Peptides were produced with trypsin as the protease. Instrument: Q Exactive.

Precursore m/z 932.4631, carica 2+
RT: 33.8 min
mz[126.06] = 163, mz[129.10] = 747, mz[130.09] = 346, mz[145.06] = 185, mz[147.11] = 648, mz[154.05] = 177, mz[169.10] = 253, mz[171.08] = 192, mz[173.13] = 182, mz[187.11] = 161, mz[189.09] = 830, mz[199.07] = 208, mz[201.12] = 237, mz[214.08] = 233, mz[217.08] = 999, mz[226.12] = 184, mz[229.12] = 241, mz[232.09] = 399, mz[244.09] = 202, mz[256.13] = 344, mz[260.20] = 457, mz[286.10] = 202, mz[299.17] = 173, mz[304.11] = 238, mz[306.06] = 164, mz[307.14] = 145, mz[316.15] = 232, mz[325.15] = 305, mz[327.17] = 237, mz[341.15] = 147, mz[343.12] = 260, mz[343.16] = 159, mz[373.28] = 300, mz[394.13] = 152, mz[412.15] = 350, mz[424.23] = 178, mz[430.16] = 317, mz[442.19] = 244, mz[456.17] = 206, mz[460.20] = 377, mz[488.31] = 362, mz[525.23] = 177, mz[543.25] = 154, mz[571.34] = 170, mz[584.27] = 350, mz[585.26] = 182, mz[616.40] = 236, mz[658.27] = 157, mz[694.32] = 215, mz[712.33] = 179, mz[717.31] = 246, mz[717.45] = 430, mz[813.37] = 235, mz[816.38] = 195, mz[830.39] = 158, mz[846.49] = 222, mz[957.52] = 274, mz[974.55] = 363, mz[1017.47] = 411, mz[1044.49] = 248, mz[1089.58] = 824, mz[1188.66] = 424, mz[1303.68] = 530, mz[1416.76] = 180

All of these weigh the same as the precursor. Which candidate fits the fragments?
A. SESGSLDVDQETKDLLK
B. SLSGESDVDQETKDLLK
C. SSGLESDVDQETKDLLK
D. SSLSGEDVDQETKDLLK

A
Matched b and y ion counts: 14 for A, 12 for B, 12 for C and 11 for D.

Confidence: firm
Ion assignments: 217.08 (b2), 189.09 (a2), 1089.58 (y9), 129.10 (y1-18), 147.11 (y1), 1303.68 (y11), 260.20 (y2), 717.45 (y6), 1188.66 (y10), 232.09 (internal-SGS), 974.55 (y8), 488.31 (y4), 130.09 (y1-17), 430.16 (b5-18), 373.28 (y3), 957.52 (y8-17), 343.12 (b4-18), 229.12 (internal-LD), 304.11 (b3), 201.12 (internal-SL), 616.40 (y5), 214.08 (internal-SGS-18), 316.15 (internal-SLD), 846.49 (y7), 199.07 (b2-18), 286.10 (b3-18), 244.09 (internal-DQ), 145.06 (internal-SG), 173.13 (internal-SL-28), 1416.76 (y12), 343.16 (internal-VDQ), 658.27 (b7-18), 543.25 (b6-18)